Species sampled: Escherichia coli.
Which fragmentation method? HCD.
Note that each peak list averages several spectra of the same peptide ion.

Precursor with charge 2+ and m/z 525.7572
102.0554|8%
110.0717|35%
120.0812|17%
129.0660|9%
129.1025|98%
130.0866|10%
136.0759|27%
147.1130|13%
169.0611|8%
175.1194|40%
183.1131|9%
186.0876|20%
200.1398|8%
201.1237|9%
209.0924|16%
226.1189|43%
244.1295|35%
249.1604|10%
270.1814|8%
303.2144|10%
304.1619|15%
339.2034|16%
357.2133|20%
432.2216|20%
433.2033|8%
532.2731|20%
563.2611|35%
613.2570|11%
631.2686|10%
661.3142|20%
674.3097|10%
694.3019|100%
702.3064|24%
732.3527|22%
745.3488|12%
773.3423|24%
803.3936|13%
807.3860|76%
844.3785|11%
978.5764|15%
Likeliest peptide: DKIMMGAER
Reliability: 99%
Other possibilities: nothing close
Chemical formula: C42H75N13O14S2; Calculated mass: 1049.4998 Da; Matched intensity: 46%
Peak annotations:
| m/z | ion |
|---|---|
| 102.06 | imm E |
| 129.07 | int(GA) |
| 175.12 | y1 |
| 226.12 | b2-H2O |
| 244.13 | b2 |
| 304.16 | y2 |
| 339.20 | b3-H2O |
| 357.21 | b3 |
| 432.22 | y4 |
| 563.26 | y5 |
| 694.30 | y6 |
| 807.39 | y7 |